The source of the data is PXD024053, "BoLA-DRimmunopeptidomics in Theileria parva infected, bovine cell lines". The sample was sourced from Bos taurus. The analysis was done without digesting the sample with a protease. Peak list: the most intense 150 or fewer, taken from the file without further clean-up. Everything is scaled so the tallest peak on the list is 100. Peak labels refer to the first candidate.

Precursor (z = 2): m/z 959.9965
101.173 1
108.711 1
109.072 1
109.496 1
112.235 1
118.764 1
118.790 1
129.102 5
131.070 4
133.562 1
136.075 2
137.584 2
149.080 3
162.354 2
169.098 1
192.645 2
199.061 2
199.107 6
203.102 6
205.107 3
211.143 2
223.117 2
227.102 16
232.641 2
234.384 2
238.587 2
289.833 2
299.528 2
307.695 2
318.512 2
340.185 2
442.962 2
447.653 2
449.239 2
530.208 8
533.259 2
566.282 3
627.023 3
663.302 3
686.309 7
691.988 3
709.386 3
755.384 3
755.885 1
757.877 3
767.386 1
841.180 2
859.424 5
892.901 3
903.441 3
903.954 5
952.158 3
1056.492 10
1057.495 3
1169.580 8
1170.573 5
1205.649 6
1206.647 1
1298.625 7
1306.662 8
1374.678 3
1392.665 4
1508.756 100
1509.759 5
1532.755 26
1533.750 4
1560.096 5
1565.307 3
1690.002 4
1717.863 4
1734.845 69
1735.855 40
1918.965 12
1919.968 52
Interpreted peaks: 169.098 (internal-AP), 199.107 (internal-PE-CO), 203.102 (y2+), 211.143 (internal-PL), 227.102 (internal-PE), 340.185 (internal-EPL), 530.208 (y5+), 566.282 (internal-PEPLE), 686.309 (y6+), 859.424 (y15-NH3++), 903.441 (y16++), 1056.492 (y9+), 1057.495 (y9+ M+1), 1169.580 (y10+), 1298.625 (y11+), 1508.756 (y13+), 1509.759 (y13+ M+1), 1734.845 (y15+), 1735.855 (y15+ M+1), 1918.965 (prec+)
Best candidate: LAPEPLELEQLRPDDPS [confident]
Modified residues: none
Calculated mass: 1917.9684 Da
Matched intensity: 60%
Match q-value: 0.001